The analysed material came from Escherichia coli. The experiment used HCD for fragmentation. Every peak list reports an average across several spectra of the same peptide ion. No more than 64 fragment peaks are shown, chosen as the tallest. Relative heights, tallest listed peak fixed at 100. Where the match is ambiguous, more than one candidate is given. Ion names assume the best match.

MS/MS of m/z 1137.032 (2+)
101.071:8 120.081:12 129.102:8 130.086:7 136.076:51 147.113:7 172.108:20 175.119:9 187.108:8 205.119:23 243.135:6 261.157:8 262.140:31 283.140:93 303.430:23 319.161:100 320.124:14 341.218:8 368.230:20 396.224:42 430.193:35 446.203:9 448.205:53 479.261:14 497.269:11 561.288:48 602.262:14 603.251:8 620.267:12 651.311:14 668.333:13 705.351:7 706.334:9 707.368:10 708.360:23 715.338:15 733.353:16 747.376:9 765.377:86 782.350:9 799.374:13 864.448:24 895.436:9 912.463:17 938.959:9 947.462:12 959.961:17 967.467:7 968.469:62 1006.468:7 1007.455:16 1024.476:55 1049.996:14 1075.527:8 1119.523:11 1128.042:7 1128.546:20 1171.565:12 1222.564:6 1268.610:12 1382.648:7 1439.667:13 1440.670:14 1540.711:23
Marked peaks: 205.12 [y1 +K[Carboxymethyl]], 262.14 [y2 +G], 319.16 [y3 +G], 448.21 [y4 +E], 561.29 [y5 +L], 708.36 [y6 +F], 765.38 [y7 +G], 864.45 [y8 +V], 1024.48 [y9 +C[Carbamidomethyl]], 1268.61 [y11 +MI], 1382.65 [y12 +N], 1439.67 [y13 +G], 1540.71 [y14 +T], 968.47 [y18++], 1050.00 [y19++ +Y], 620.27 [b6], 733.35 [b7 +I], 187.11 [y1-H2O], 430.19 [y4-H2O], 1006.47 [y9-H2O], 1007.46 [y9-NH3], 959.96 [y18-NH3++], 320.12 [b3-H2O], 602.26 [b6-H2O], 715.34 [b7-H2O], 705.35 [a7], 243.14 [int. LE], 261.16 [int. FL], 283.14 [int. PGQ], 396.22 [int. PGQI], 446.20 [int. YPGQ], 497.27 [int. PGQIT], 101.07 [imm(Q)], 120.08 [imm(F)], 136.08 [imm(Y)], 1440.67 [y13 isotope]
Likeliest peptide: SSYPGQITGNMIC[Carbamidomethyl]VGFLEGGK[Carboxymethyl]
ID confidence: confident, 99%
Formula: C98H153N25O33S2
Share of listed intensity explained: 76%
Order not fixed by the main ion series: P4-Q6, M11-I12